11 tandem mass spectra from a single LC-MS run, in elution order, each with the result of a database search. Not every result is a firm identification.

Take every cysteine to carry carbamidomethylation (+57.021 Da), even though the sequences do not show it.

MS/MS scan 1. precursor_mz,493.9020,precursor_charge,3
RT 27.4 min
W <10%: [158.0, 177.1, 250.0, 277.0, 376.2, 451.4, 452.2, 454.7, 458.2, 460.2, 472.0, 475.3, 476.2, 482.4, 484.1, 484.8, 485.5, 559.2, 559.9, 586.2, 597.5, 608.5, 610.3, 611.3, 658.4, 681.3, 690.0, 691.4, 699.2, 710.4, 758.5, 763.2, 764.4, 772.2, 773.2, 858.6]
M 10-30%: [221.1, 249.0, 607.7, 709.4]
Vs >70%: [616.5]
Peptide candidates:
1. TFNSEMALQSHSK, probability 99%
Elemental formula: C62H98N18O22S; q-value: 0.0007; Order not shown by the fragments: S4-L8, Q9-K13
Peaks accounted for:
586.2	y(5)
559.2	y(10)(2+)
616.5	y(11)(2+)
690.0	y(12)(2+)
249.0	b(2)
221.1	a(2)
607.7	y(11)-H2O(2+) or y(11)-NH3(2+)

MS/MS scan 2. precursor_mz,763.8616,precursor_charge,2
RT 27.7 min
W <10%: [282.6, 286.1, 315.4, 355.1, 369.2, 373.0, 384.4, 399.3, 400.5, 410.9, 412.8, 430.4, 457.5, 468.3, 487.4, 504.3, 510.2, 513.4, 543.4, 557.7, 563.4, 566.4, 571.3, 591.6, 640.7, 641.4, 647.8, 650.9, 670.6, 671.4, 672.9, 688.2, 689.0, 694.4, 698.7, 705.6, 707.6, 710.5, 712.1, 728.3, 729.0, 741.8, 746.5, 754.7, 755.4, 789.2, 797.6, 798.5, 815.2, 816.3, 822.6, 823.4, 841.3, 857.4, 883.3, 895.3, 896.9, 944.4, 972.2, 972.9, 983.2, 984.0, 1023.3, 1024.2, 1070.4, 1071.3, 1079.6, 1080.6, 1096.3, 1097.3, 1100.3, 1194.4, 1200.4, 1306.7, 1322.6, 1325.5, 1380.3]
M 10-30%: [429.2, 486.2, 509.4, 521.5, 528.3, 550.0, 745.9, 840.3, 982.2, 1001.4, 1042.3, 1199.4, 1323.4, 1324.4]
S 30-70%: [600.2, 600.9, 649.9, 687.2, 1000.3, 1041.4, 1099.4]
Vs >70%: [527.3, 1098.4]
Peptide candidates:
1. IDVTGPEQCPPEGK, probability 99%
Elemental formula: C64H103N17O24S; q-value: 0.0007; Order not shown by the fragments: I1-D2, G13-K14
Peaks accounted for:
527.3	y(5)
687.2	y(6)
815.2	y(7)
944.4	y(8)
1041.4	y(9)
521.5	y(9)(2+)
1098.4	y(10)
550.0	y(10)(2+)
1199.4	y(11)
600.2	y(11)(2+)
649.9	y(12)(2+)
429.2	b(4)
486.2	b(5)
712.1	b(7)
840.3	b(8)
1000.3	b(9)
1097.3	b(10)
1194.4	b(11)
1323.4	b(12)
1023.3	y(9)-H2O
468.3	b(5)-H2O
754.7	prec-H2O(2+)
487.4	b(5)+i
528.3	y(5)+i
688.2	y(6)+i
816.3	y(7)+i
841.3	b(8)+i
1001.4	b(9)+i
1042.3	y(9)+i
1099.4	y(10)+i
1200.4	y(11)+i
1324.4	b(12)+i

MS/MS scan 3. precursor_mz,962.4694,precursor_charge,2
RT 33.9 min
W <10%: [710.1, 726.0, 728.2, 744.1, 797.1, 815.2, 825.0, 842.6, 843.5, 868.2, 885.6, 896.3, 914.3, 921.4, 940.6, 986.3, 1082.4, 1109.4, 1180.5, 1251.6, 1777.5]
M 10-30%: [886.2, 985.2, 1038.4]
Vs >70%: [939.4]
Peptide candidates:
1. AADDAASAAAAVPPPSGEDLK, probability 90%
Elemental formula: C81H130N22O32; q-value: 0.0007; Order not shown by the fragments: A1-A9, P14-K21
Peaks accounted for:
939.4	y(9)
1038.4	y(10)
1109.4	y(11)
1180.5	y(12)
744.1	b(9)
815.2	b(10)
886.2	b(11)
985.2	b(12)
1082.4	b(13)
921.4	y(9)-H2O
797.1	b(10)-H2O
868.2	b(11)-H2O
986.3	b(12)+i

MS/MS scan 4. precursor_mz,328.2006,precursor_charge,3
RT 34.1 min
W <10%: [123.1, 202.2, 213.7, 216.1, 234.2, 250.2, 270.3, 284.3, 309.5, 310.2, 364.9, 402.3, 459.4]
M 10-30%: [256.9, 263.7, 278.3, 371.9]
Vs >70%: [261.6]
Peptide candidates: not identified

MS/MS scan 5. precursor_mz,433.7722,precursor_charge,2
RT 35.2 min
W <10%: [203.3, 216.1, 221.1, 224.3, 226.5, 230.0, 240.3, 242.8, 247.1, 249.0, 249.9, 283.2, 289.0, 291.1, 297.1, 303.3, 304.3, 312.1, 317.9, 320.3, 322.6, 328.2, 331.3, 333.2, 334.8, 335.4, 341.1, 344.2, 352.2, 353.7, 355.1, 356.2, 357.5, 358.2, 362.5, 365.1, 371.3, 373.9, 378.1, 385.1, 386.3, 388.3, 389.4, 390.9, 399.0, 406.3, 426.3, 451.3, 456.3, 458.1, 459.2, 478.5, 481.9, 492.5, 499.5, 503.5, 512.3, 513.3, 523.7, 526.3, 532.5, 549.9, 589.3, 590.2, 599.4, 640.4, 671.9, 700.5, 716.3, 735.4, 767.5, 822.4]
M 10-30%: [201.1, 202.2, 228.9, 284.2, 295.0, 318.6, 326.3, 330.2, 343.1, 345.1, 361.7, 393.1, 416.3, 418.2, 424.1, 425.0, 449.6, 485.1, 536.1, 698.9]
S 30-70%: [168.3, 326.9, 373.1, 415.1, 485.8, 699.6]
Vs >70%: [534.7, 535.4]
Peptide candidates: unassigned

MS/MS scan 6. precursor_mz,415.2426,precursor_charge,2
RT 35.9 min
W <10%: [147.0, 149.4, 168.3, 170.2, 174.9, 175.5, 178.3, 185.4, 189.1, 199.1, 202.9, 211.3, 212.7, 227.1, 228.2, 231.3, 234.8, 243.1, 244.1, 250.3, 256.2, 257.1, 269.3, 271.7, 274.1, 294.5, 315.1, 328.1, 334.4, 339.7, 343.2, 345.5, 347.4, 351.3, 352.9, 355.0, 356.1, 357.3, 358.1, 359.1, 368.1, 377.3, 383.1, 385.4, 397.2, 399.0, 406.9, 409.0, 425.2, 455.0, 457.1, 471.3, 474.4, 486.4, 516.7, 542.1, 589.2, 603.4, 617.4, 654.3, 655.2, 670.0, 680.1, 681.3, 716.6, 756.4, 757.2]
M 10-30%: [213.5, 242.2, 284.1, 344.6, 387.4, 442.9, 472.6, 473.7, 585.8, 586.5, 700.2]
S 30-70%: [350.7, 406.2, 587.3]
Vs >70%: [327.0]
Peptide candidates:
1. [Acetyl]-AETVVLR, probability 45%
2. IELEAVR, probability 10%
3. another sequence or form, probability 45%
Peaks accounted for for the first candidate:
387.4	y(3)
587.3	y(5)
542.1	b(5)
425.2	b(4)-H2O
406.2	prec-H2O(2+)

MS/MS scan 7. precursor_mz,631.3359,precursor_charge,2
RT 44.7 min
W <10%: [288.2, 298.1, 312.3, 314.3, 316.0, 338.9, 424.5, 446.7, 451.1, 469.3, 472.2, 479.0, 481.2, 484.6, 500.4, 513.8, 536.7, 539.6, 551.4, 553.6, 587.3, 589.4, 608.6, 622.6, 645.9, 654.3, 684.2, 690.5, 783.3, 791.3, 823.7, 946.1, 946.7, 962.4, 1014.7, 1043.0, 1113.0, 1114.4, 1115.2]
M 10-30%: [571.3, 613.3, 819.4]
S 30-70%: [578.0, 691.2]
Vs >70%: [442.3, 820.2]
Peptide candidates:
1. [Acetyl]-SSVYVLEPPTK, probability 99%
Elemental formula: C58H92N12O19; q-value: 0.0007; Order not shown by the fragments: S1-Y4, P8-T10
Peaks accounted for:
442.3	y(4)
571.3	y(5)
684.2	y(6)
783.3	y(7)
479.0	b(4)
578.0	b(5)
691.2	b(6)
820.2	b(7)
1115.2	b(10)

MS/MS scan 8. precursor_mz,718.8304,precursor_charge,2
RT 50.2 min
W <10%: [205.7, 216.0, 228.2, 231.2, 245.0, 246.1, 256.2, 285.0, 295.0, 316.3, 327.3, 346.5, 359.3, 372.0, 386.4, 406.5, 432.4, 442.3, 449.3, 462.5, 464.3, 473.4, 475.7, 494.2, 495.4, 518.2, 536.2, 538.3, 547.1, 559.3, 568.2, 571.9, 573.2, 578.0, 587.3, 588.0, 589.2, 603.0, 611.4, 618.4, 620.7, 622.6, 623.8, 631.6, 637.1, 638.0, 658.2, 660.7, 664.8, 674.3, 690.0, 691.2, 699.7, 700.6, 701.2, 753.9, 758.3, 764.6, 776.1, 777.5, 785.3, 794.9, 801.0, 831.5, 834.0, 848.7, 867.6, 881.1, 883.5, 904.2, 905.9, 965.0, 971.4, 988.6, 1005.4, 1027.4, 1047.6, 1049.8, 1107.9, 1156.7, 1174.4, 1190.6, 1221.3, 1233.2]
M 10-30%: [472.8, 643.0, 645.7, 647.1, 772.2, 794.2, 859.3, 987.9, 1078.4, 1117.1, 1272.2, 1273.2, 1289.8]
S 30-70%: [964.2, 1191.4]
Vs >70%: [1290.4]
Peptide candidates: unknown

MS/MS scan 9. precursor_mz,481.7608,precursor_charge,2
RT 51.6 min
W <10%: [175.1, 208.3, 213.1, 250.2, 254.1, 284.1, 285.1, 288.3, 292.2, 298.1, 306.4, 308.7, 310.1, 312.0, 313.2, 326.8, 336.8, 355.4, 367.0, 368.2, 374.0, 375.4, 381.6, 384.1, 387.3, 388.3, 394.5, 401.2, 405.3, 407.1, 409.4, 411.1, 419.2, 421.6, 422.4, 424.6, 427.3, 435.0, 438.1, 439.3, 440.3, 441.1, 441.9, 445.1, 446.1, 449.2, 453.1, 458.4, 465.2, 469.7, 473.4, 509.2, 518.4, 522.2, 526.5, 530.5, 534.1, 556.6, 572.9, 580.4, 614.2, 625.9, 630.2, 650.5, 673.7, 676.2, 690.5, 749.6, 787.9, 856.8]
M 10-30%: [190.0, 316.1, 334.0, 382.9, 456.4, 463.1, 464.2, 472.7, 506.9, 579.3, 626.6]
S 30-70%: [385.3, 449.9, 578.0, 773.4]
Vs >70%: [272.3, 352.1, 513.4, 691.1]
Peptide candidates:
1. [Acetyl]-M[Oxidation]FLGAIPR, probability 99%
Elemental formula: C44H71N11O11S; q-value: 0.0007; Order not shown by the fragments: none
Peaks accounted for:
175.1	y(1)
272.3	y(2)
385.3	y(3)
456.4	y(4)
513.4	y(5)
626.6	y(6)
773.4	y(7)
387.3	y(7)(2+)
190.0	b(1)
336.8	b(2)
449.9	b(3)
578.0	b(5)
691.1	b(6)
368.2	y(3)-NH3
472.7	prec-H2O(2+)

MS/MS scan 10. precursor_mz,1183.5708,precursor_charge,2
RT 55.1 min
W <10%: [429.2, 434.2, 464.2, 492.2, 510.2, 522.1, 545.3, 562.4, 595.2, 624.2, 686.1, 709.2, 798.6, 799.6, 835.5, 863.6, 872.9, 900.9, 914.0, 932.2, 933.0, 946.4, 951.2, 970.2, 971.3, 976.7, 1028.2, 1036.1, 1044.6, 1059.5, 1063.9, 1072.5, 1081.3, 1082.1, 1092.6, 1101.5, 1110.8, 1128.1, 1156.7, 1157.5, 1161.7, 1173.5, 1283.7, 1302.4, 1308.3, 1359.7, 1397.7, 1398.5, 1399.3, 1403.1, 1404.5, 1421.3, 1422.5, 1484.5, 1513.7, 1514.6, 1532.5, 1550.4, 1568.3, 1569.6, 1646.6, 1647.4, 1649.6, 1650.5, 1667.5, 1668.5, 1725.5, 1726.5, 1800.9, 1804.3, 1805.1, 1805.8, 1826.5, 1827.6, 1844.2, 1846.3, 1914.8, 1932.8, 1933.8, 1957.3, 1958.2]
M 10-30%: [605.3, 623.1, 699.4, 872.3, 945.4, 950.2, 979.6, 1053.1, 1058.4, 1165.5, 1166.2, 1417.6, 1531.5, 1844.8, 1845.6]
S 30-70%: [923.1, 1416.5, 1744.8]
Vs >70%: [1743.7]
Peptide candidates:
1. GFGFITPDDGGEDLFVHQSSLK, probability 99%
Elemental formula: C107H156N26O35; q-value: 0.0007; Order not shown by the fragments: G1-F2, H17-Q18, S19-K22
Peaks accounted for:
434.2	y(4)
699.4	y(6)
798.6	y(7)
945.4	y(8)
1058.4	y(9)
1173.5	y(10)
1302.4	y(11)
1416.5	y(13)
1531.5	y(14)
1646.6	y(15)
1743.7	y(16)
872.3	y(16)(2+)
1844.8	y(17)
923.1	y(17)(2+)
979.6	y(18)(2+)
1053.1	y(19)(2+)
1081.3	y(20)(2+)
522.1	b(5)
623.1	b(6)
950.2	b(9)
1308.3	b(13)
1667.5	b(16)
1932.8	b(18)
1513.7	y(14)-H2O
605.3	b(6)-H2O
932.2	b(9)-H2O
1550.4	b(15)-H2O
1649.6	b(16)-H2O
1914.8	b(18)-H2O
595.2	a(6)
1165.5	a(12)
624.2	b(6)+i
799.6	y(7)+i
933.0	b(9)-H2O+i
946.4	y(8)+i
951.2	b(9)+i
1059.5	y(9)+i
1417.6	y(13)+i
1532.5	y(14)+i
1647.4	y(15)+i
1650.5	b(16)-H2O+i
1668.5	b(16)+i
1744.8	y(16)+i
1845.6	y(17)+i
1933.8	b(18)+i

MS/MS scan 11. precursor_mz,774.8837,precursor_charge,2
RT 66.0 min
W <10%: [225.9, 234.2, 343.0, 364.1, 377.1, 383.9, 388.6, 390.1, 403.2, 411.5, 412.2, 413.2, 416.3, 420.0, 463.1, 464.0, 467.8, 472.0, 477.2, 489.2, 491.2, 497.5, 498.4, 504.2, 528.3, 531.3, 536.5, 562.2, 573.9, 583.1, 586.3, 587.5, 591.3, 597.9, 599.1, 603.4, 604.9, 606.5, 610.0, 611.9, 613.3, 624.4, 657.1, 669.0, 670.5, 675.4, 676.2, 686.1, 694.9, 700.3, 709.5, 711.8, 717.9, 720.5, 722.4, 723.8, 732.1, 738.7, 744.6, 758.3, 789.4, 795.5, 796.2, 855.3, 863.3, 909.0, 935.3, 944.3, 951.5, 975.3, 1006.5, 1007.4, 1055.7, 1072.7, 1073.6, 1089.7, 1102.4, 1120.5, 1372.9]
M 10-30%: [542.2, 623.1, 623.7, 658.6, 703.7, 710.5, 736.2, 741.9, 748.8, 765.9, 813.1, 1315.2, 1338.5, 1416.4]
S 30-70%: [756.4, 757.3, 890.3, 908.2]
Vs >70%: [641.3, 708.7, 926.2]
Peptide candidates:
1. AANGDIVTAIM[Oxidation]ELTN, probability 99%
Elemental formula: C64H109N17O25S; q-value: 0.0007; Order not shown by the fragments: A1-D5, T8-A9, M11-T14
Peaks accounted for:
623.1	y(5)
736.2	y(6)
908.2	y(8)
1007.4	y(9)
1120.5	y(10)
542.2	b(6)
641.3	b(7)
813.1	b(9)
926.2	b(10)
1416.4	b(14)
1102.4	y(10)-H2O
796.2	b(9)-NH3
765.9	prec-H2O(2+)
909.0	y(8)+i

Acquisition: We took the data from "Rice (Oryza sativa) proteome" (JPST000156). The sample was obtained from Oryza sativa. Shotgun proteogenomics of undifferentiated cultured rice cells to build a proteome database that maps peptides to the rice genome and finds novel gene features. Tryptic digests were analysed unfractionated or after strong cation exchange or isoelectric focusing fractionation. Experimental condition: material: undifferentiated cultured cells; extract: tryptic digest; fraction: SCX flow-through. Enzyme used for proteolysis: trypsin. How were the spectra acquired? On LTQ Orbitrap, using CID. Fragments were measured at unit resolution, so match them within 0.5 m/z.